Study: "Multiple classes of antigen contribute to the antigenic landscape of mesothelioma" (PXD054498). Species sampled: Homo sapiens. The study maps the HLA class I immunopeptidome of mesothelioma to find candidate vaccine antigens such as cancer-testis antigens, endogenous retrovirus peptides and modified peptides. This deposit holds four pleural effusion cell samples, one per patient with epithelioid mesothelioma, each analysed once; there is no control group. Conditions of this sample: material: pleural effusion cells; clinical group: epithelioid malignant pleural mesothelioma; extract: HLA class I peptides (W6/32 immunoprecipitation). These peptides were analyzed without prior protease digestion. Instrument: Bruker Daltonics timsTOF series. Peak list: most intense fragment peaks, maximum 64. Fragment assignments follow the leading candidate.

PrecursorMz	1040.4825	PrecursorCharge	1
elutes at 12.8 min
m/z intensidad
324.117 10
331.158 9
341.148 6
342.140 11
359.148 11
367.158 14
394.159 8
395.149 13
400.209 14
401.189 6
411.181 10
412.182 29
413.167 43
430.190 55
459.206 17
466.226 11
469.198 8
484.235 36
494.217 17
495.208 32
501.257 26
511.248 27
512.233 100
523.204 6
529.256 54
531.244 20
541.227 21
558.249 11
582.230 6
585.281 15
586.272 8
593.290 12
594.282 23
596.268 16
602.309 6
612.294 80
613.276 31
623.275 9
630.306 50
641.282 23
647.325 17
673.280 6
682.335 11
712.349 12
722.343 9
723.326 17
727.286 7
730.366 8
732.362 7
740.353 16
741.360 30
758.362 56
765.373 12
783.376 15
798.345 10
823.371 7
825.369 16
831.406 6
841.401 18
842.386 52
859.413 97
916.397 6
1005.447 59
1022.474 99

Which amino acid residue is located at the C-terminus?
Tyrosine (Y)

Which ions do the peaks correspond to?
411.181 = y3 +QTY | 512.233 = y4 +T | 682.335 = y6 +AV | 783.376 = y7 +T | 359.148 = b3 +QET | 430.190 = b4 +A | 529.256 = b5 +V | 630.306 = b6 +T | 758.362 = b7 +Q | 859.413 = b8 +T | 494.217 = y4-H2O | 495.208 = y4-NH3 | 593.290 = y5-H2O | 594.282 = y5-NH3 | 765.373 = y7-H2O | 412.182 = b4-H2O | 413.167 = b4-NH3 | 511.248 = b5-H2O | 612.294 = b6-H2O | 613.276 = b6-NH3 | 740.353 = b7-H2O | 841.401 = b8-H2O | 842.386 = b8-NH3 | 331.158 = a3 | 501.257 = a5 | 602.309 = a6 | 730.366 = a7 | 831.406 = a8 | 1022.474 = precursor-H2O

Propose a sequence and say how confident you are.
QETAVTQTY 99%

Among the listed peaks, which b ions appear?
b3, b4, b5, b6, b7 and b8.

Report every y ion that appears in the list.
y3, y4, y6 and y7.

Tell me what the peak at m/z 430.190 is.
What appears at m/z 430.190 is b4, namely the first 4 residues (QETA), charge 1+.